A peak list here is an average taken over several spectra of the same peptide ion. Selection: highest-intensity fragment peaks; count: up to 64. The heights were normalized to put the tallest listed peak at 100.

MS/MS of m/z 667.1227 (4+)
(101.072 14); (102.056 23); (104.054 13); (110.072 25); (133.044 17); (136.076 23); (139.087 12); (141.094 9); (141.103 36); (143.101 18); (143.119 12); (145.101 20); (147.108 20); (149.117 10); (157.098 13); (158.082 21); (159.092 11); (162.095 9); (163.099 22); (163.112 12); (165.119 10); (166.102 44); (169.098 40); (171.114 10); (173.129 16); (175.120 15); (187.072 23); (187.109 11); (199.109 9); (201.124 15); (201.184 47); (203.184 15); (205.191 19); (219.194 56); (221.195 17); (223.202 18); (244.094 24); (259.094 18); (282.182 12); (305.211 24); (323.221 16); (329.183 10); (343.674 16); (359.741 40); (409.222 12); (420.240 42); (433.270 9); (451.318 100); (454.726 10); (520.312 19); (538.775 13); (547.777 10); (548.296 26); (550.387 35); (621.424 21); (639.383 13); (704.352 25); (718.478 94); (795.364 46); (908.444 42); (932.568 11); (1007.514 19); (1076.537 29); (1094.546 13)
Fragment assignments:
y1: 451.318
y2: 550.387
y3: 621.424
y4: 718.478
y4(2+): 359.741
y6: 932.568
b2: 433.270
b3: 548.296
b5: 795.364
b6: 908.444
b7: 1007.514
b8: 1094.546
b8-18: 1076.537
internal GEG: 244.094
internal SIAG: 329.183
E immonium: 102.056
C(cam) immonium: 133.044
intact tag: 305.211
Leading candidate: [iTRAQ8plex]-GADSC[Carbamidomethyl]LVSIAGEGLVDVPAVK[iTRAQ8plex]
Match confidence: firm
Close rivals: none
Protein: 2-dehydro-3-deoxygluconokinase (kdgK, P37647)
Residues: 230-250
Organism: Escherichia coli
Order not shown by the fragments: G1-A2, S4-C5, I9-V15, D16-V17

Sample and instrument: The sample material stems from Escherichia coli. These are HCD spectra.